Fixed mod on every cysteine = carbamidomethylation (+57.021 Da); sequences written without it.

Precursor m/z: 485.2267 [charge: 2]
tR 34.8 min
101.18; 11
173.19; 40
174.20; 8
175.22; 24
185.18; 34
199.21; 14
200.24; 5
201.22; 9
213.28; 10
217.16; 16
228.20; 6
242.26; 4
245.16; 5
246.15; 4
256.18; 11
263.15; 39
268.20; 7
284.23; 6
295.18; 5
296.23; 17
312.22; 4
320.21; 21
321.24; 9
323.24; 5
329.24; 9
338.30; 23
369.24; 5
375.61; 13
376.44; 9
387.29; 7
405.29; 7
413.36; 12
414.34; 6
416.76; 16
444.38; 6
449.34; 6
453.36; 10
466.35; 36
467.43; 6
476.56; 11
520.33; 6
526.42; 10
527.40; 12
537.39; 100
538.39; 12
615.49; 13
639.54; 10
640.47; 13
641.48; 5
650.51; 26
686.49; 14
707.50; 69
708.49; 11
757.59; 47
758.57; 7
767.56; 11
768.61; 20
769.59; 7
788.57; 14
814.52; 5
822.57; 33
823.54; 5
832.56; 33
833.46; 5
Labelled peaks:
mz,ion
175.22,y1
338.30,y2
466.35,y3
537.39,y4
650.51,y5
707.50,y6
822.57,y7
263.15,b2
320.21,b3
449.34,y3-NH3
520.33,y4-NH3
245.16,b2-H2O
405.29,a4
476.56,p-H2O 2+
467.43,y3 isotope
538.39,y4 isotope
708.49,y6 isotope
823.54,y7 isotope
Sequence: M[+15.9949]DGLAQYR, 99%
Modified residues: oxidation on M1
Theoretical neutral mass: 968.4386 Da
Explained intensity: 45%
Bonds covered: 7 of 7
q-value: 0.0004
Source protein: DNA-directed RNA polymerase subunit beta' (rpoC, Q9RVW0)
Observed mass: 968.439 Da
Order not shown by the fragments: none

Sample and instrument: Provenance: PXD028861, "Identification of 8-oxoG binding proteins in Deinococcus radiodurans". The sample under study is from Deinococcus radiodurans R1 = ATCC 13939 = DSM 20539. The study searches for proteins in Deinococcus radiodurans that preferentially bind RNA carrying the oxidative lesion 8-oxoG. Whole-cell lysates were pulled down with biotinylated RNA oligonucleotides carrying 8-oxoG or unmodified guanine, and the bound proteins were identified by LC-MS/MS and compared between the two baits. Sample details: strain: R1 (ATCC 13939); material: whole-cell lysate; genotype: wild type; treatment: 8-oxoG-modified RNA bait; medium: TGY; time: harvested at OD600 0.8; extract: RNA affinity pull-down eluate. Protease used: trypsin. Fragmentation technique: HCD. The fragment scans are low resolution (about ±0.5 m/z).